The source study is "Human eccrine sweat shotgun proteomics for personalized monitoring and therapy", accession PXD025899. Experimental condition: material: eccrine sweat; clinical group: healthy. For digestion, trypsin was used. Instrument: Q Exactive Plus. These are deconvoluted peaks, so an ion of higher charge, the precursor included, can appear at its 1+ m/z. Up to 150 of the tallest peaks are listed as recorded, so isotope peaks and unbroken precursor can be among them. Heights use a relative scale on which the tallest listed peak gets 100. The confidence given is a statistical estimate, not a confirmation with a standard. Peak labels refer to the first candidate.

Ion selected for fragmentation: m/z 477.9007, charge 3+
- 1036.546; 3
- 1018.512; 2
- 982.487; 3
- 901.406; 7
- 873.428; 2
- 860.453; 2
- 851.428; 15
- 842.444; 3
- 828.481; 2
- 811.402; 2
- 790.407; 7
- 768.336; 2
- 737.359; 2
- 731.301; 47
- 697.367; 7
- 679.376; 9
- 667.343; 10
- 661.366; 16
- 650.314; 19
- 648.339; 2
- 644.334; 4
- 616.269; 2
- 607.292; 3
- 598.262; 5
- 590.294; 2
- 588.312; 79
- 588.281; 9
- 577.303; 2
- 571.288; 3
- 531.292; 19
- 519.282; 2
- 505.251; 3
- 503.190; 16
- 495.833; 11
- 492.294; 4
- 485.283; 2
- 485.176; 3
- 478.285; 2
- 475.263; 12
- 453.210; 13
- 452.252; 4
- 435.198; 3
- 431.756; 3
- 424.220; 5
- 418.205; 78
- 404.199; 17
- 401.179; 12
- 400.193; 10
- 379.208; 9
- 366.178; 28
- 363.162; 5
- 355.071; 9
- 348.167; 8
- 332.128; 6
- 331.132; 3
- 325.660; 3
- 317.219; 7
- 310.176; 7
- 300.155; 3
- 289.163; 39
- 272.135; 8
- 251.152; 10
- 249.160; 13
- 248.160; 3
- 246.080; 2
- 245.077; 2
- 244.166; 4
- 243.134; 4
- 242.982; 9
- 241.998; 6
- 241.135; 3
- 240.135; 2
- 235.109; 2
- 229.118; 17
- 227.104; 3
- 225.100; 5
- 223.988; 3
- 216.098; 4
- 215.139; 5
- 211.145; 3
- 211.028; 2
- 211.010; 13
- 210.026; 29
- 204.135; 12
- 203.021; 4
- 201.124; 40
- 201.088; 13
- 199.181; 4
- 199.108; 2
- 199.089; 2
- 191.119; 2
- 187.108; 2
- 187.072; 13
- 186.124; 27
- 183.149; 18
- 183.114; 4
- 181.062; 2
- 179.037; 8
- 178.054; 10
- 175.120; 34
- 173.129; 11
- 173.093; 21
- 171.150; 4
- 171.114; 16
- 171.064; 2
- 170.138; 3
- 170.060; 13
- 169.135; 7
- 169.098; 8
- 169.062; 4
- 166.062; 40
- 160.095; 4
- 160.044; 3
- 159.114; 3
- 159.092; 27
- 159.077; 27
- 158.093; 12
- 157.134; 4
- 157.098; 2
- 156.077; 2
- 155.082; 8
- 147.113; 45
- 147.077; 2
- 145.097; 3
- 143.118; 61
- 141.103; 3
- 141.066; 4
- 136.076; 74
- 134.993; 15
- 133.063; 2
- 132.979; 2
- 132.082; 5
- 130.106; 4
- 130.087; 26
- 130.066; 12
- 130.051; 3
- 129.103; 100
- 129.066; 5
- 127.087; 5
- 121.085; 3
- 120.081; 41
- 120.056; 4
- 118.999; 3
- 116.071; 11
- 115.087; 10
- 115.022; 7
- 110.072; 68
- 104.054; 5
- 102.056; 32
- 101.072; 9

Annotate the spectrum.
175.120 = y1, 289.163 = y2, 418.205 = y3, 531.292 = y4, 588.312 = y5, 229.118 = b2, 366.178 = b3, 453.210 = b4, 616.269 = b5, 731.301 = b6, 901.406 = b8, 158.093 = y1-NH3, 272.135 = y2-NH3, 400.193 = y3-H2O, 401.179 = y3-NH3, 571.288 = y5-NH3, 348.167 = b3-H2O, 435.198 = b4-H2O, 598.262 = b5-H2O, 201.124 = a2, 588.281 = a5, 300.155 = int GIE, 503.190 = int HSYD, 102.056 = immonium E, 110.072 = immonium H, 136.076 = immonium Y

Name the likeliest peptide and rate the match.
DLHSYDLGIENR (0.99)

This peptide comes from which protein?
Isocitrate dehydrogenase [NADP] cytoplasmic (IDH1, O75874), residues 38 to 49.

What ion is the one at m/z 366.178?
m/z 366.178 represents b3, namely the first 3 residues (DLH), charge 1+.

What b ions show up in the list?
b2, b3, b4, b5, b6 and b8.